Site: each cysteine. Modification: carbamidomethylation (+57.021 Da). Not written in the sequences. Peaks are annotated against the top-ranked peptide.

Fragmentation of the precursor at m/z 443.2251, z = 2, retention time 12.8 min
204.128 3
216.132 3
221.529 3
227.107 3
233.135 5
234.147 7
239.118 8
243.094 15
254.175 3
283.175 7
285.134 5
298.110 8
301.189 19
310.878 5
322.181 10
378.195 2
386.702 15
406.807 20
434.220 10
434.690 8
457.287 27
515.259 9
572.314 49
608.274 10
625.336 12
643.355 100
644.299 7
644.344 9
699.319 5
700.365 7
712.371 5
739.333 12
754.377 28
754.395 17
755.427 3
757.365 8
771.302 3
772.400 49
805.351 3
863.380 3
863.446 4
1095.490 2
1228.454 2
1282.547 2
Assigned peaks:
* 301.189 = y3 +PGK
* 457.287 = y4 +R
* 572.314 = y5 +D
* 643.355 = y6 +A
* 322.181 = y6++
* 772.400 = y7 +E
* 386.702 = y7++
* 243.094 = b2 +[Acetyl]-AE
* 739.333 = b7
* 283.175 = y3-H2O
* 625.336 = y6-H2O
* 754.377 = y7-H2O
* 378.195 = y7-NH3++
* 434.220 = precursor-H2O++
Candidates, best first:
- [Acetyl]-AEADRPGK	very strong
Elemental formula: C36H60N12O14 | Theoretical neutral mass: 884.4352 Da | Precursor error: +0.5 ppm | Matched intensity: 66% | Bond coverage: 6 of 7 | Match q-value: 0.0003 | Residues whose order the peaks leave open: P6-G7

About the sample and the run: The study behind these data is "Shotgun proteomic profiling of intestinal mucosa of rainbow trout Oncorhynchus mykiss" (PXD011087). The sample derives from Oncorhynchus mykiss. Proteins were digested with trypsin. Measured on TripleTOF 5600.